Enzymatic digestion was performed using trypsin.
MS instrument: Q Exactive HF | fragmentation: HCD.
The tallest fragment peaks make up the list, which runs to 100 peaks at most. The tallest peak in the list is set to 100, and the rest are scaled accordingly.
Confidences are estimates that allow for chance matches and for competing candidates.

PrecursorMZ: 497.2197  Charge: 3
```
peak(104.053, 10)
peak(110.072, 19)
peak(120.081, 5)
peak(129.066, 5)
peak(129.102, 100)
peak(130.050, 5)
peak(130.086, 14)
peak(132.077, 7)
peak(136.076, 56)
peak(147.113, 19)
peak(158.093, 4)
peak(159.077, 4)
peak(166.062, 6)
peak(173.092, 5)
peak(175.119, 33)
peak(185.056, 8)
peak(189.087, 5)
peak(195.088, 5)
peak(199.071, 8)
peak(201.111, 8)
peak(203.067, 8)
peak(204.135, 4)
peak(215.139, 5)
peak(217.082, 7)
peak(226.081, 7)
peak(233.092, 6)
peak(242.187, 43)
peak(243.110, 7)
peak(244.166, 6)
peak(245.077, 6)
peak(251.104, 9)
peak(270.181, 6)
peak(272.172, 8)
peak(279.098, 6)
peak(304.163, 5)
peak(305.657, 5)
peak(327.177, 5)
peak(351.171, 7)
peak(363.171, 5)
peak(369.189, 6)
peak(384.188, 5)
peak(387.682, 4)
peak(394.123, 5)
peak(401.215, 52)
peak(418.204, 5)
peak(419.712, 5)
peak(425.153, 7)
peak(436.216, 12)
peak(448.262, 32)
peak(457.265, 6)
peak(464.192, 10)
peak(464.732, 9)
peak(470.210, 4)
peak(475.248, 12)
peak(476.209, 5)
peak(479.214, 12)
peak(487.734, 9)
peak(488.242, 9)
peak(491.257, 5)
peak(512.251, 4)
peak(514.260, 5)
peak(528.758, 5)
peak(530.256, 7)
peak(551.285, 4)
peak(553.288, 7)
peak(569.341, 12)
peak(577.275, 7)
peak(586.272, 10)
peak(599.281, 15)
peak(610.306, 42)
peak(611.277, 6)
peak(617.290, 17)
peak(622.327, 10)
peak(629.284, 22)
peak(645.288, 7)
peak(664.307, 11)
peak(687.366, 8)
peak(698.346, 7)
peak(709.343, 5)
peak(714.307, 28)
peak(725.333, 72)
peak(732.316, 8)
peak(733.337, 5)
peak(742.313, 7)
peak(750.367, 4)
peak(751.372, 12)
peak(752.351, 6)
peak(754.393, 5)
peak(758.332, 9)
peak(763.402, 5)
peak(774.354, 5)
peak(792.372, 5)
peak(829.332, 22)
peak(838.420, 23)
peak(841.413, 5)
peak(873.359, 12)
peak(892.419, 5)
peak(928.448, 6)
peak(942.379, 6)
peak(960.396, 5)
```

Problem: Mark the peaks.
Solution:
- y(1)+, 175.12
- y(2)+, 304.16
- y(3)+, 401.22
- y(3)++, 201.11
- y(4)+, 530.26
- y(5)+, 617.29
- y(6)+, 732.32
- b(4)+, 514.26
- b(5)+, 629.28
- b(6)+, 758.33
- b(7)+, 873.36
- b(8)+, 960.40
- y(1)-NH3+, 158.09
- y(3)-NH3+, 384.19
- y(4)-H2O+, 512.25
- y(5)-H2O+, 599.28
- y(6)-H2O+, 714.31
- b(5)-H2O+, 611.28
- b(8)-H2O+, 942.38

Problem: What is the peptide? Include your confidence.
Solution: {"EREVDEDSEPER": "high, 99%"}

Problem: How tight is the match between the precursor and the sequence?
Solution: The calculated m/z is 497.2182, so the error is +3.0 ppm.